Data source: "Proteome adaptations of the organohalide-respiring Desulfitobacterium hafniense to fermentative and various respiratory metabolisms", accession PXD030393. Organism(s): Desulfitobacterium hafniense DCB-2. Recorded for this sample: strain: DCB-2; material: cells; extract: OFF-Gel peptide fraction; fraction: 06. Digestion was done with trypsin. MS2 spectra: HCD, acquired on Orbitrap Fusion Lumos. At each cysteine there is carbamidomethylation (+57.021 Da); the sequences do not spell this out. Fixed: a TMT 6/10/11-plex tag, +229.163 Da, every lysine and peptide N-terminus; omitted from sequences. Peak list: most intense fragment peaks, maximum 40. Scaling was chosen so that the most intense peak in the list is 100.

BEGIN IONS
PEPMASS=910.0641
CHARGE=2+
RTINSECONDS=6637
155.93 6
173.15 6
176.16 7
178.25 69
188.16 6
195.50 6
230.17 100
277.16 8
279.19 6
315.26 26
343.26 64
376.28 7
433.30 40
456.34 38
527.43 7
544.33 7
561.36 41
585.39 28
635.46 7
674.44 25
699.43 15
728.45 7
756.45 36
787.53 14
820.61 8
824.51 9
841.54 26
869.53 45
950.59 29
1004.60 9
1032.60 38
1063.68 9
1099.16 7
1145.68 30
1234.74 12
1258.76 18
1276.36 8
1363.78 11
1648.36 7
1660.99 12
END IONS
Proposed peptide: LIENGIYLIQGK [99%]
Chemical formula: C79[13C]8H145N17[15N]2O22
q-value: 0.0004
Protein match: Aconitate hydratase domain protein (Dhaf_1133, B8FZW9)
Species: Desulfitobacterium hafniense
Neutral mass: 1818.114 Da
Residues the ladder does not order: none
Annotated peaks: 230.17 cleaved tag, 277.16 internal-IY, 315.26 a1, 343.26 b1, 376.28 y1, 433.30 y2, 456.34 b2, 544.33 y3-NH3, 561.36 y3, 585.39 b3, 674.44 y4, 699.43 b4, 728.45 a5, 756.45 b5, 787.53 y5, 841.54 a6, 869.53 b6, 950.59 y6, 1004.60 a7, 1032.60 b7, 1063.68 y7, 1145.68 b8, 1234.74 y9, 1258.76 b9, 1363.78 y10